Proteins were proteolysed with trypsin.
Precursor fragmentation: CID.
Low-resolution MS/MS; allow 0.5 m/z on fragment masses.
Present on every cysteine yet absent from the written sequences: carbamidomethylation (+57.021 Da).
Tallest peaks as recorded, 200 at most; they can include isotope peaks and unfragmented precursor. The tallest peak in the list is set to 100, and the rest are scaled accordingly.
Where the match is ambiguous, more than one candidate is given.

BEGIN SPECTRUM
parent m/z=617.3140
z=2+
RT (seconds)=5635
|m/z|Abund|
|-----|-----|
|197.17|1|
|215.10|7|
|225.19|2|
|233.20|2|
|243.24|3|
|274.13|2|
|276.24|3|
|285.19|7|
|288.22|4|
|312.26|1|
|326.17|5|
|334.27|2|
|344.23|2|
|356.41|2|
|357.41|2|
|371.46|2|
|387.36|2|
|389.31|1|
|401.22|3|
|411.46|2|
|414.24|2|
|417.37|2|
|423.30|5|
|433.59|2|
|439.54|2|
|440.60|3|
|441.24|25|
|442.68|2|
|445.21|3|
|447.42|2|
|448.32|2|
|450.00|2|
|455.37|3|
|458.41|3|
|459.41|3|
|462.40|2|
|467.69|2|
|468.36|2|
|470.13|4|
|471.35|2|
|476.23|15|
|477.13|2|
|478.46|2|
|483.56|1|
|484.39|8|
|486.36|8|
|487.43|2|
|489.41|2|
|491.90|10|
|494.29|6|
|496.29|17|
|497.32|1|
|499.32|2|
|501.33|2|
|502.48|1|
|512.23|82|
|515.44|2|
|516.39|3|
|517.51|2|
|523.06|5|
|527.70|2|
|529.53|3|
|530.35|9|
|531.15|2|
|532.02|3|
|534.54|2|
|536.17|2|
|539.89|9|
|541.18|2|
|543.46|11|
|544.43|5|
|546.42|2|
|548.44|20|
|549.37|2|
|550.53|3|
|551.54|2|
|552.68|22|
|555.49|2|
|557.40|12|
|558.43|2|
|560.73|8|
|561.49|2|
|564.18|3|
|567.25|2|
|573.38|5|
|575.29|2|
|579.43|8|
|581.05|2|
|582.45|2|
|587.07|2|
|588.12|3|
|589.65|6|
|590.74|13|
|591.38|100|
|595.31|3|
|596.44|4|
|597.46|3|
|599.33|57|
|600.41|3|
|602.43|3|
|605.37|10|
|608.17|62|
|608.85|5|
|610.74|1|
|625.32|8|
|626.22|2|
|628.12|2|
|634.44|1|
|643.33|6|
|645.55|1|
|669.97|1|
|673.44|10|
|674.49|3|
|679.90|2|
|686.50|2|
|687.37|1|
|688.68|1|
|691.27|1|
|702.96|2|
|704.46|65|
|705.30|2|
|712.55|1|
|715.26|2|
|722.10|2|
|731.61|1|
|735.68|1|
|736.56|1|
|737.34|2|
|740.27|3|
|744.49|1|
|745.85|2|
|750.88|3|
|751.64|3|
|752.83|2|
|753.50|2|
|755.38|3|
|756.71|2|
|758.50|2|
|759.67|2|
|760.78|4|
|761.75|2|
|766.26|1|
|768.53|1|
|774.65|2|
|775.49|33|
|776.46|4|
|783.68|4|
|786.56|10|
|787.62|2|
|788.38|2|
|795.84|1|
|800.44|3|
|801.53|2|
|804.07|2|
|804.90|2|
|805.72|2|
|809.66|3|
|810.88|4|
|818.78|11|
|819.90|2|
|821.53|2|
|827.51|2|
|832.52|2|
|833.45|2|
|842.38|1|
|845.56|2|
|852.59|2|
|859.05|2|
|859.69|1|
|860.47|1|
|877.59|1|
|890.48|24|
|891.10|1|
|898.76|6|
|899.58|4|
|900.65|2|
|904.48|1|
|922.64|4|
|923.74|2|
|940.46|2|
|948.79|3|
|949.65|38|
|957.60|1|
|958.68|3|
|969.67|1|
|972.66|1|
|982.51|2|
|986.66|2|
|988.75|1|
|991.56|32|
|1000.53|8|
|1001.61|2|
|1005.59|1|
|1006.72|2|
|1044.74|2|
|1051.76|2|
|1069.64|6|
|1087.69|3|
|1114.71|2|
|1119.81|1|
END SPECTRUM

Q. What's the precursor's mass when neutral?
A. Multiplying (m/z − 1.00728) by 2 gives a neutral mass of 1232.613 Da.

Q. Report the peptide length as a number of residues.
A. The peptide is 11 residues long.

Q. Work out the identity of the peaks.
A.
| m/z | ion |
|---|---|
| 243.24 | b2 |
| 276.24 | y2 |
| 326.17 | b3-H2O |
| 344.23 | b3 |
| 441.24 | b4-H2O |
| 476.23 | y4 |
| 477.13 | y4 M+1 |
| 496.29 | y9++ |
| 512.23 | b5-H2O |
| 530.35 | b5 |
| 573.38 | y5-H2O |
| 591.38 | y5 |
| 608.17 | parent-H2O++ |
| 625.32 | b6-H2O |
| 626.22 | b6-H2O M+1 |
| 643.33 | b6 |
| 704.46 | y6 |
| 705.30 | y6 M+1 |
| 775.49 | y7 |
| 776.46 | y7 M+1 |
| 827.51 | b8-H2O |
| 890.48 | y8 |
| 991.56 | y9 |
| 1069.64 | b10-H2O |

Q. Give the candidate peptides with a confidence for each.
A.
1) ELTDAIDSLEK (confidence 0.99)

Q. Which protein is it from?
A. Carboxy-terminal processing protease CtpA (ctpA, O34666), residues 217 to 227.

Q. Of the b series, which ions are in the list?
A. b2, b3, b5 and b6.

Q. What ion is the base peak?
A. The peak at m/z 591.38 belongs to y5, i.e. the last 5 residues (DSLEK), charge 1+.